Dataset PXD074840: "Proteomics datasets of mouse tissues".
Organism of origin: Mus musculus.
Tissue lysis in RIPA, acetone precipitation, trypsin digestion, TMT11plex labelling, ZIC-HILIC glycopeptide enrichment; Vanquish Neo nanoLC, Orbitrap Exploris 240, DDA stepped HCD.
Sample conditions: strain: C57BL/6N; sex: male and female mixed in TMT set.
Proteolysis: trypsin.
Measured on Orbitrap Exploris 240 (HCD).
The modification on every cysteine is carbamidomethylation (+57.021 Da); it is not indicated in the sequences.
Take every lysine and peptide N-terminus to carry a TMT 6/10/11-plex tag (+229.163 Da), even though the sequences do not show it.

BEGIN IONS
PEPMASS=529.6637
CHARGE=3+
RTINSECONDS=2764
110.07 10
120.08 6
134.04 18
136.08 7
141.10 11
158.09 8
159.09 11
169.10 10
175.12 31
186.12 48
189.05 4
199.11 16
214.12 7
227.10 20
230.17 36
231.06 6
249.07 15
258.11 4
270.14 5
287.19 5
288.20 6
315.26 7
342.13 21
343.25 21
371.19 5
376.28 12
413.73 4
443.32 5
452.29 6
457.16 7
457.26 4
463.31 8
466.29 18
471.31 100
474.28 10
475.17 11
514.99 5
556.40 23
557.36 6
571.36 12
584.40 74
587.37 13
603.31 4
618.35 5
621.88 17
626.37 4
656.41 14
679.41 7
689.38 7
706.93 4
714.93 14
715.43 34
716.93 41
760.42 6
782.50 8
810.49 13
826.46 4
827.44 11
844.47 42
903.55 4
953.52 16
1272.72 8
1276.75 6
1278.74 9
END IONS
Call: GWTKPITIGR (more likely than not)
Measured neutral mass: 1585.969 Da
Annotated peaks: 175.12 y1 | 656.41 y6 | 287.19 b1 | 466.29 b4(2+) | 571.36 b6(2+) | 621.88 b7(2+) | 158.09 y1-17 | 159.09 immonium W | 230.17 cleaved tag